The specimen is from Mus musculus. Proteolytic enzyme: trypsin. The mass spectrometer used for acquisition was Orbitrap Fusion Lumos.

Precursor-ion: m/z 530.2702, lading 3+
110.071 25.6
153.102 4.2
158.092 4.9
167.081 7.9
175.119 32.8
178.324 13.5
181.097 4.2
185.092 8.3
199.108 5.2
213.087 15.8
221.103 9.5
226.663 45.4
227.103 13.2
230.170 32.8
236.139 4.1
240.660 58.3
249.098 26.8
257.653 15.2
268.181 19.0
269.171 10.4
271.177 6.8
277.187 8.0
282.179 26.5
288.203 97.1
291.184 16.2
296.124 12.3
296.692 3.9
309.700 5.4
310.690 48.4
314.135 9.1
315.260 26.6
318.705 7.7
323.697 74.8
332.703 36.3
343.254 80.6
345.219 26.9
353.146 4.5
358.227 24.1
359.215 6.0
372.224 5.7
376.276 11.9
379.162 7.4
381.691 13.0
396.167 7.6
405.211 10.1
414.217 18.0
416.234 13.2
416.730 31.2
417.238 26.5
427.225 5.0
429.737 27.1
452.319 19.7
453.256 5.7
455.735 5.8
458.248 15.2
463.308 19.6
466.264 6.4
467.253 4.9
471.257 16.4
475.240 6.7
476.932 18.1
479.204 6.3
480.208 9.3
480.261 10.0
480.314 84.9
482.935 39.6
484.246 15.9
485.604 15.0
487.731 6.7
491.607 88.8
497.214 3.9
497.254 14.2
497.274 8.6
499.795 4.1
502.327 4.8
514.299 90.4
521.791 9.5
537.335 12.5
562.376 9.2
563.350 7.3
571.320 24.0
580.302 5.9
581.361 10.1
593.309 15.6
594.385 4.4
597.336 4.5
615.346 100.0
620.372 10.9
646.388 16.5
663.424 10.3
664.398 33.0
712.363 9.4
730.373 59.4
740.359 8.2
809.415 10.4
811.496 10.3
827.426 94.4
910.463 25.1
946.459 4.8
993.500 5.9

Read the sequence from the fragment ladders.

For precursor m/z 530.2702 and charge 3+: neutral mass 1587.789 Da.

y series from the C-terminal end, starting value H2O + H+ (19.018):
y1 175.119: +156.101 = R
y2 288.203: +113.084 = L/I
y4 514.299: +226.096 = possibly E + P
y5 615.346: +101.047 = T
y6 730.373: +115.027 = D
y7 827.426: +97.053 = P
Last y -> MH+ (whole peptide): 761.37 = a gap of unknown composition

b ions: N-terminus first, starting mass one proton (1.007):
b1 343.254: +342.247 = L/I with the terminal +229.16
b2 480.314: +137.060 = H
b3 581.361: +101.047 = T

Given the precursor mass, the b ion at 581.361 and the y ion at 827.426 break bonds that are 181.02 apart: T(+79.97)

From these steps alone: (tmt)-LHTT(ph)PDT<gap 226.096>LR. I and L are not distinguished.

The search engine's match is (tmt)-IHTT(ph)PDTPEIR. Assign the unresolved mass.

PE accounts for the 226.096 gap (calc. 226.095).
Its calculated mass is 1587.786 Da, and the precursor gives 1587.789.

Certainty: very high, 99%
Marked peaks: {"110.071": "imm. H", "158.092": "y1-NH3", "175.119": "y1", "181.097": "internal TP-H2O", "185.092": "internal PD-CO", "199.108": "internal TP", "213.087": "internal PD", "227.103": "internal PE", "230.170": "whole tag", "240.660": "b2(2+)", "257.653": "y4(2+)", "271.177": "y2-NH3", "282.179": "b3-H2O(2+)", "288.203": "y2", "291.184": "b3(2+)", "296.124": "internal PDT-H2O", "314.135": "internal PDT", "315.260": "a1", "332.703": "b4-H3PO4(2+)", "343.254": "b1", "381.691": "b4(2+)", "405.211": "y7-H2O(2+)", "414.217": "y7(2+)", "452.319": "a2", "455.735": "y8-H3PO4(2+)", "480.314": "b2", "487.731": "b6(2+)", "497.274": "y4-NH3", "514.299": "y4", "563.350": "b3-H2O", "581.361": "b3", "597.336": "y5-H2O", "615.346": "y5", "664.398": "b4-H3PO4", "712.363": "y6-H2O", "730.373": "y6", "809.415": "y7-H2O", "827.426": "y7", "910.463": "y8-H3PO4"}